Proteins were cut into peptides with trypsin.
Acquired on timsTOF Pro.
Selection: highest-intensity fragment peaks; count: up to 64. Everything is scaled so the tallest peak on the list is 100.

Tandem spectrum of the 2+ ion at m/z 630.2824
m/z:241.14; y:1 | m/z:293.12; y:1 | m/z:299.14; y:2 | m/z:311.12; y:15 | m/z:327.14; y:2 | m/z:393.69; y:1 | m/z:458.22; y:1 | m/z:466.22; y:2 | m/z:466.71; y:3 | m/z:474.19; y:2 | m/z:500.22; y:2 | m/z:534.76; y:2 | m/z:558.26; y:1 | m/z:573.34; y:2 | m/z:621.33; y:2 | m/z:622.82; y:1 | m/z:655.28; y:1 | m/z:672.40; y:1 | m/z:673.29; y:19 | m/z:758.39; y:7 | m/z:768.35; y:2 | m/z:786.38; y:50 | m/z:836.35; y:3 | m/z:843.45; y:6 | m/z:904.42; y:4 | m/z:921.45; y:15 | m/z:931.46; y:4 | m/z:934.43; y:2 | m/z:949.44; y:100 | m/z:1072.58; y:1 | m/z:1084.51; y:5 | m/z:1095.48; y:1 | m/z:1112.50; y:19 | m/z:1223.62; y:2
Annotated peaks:
311.12  y2 +YE
474.19  y3 +Y
786.38  b8
949.44  b9 +Y
1112.50  b10 +Y
921.45  a9
1084.51  a10
299.14  YY-CO internal
327.14  YY internal
Candidate: SAALWADAYYE 80%